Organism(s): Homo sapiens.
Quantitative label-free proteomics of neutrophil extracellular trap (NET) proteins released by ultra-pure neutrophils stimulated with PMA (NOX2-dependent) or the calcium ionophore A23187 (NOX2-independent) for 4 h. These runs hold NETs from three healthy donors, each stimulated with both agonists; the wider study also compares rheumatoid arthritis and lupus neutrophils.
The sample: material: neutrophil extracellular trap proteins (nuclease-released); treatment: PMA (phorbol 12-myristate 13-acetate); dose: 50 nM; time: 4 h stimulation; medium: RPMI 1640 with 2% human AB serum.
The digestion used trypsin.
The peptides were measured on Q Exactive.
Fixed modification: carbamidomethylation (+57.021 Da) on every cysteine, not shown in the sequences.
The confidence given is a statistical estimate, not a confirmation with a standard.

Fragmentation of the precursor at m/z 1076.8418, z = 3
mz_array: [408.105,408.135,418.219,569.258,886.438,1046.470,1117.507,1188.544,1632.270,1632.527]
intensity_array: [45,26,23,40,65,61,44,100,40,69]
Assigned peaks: 418.219 y3+, 569.258 int PEGGLD, 886.438 y7+, 1046.470 y8+, 1117.507 y9+, 1188.544 y10+
Candidates:
1) QLISGNLDAPEGGLDAMMQVAACPEEIGWR, 60%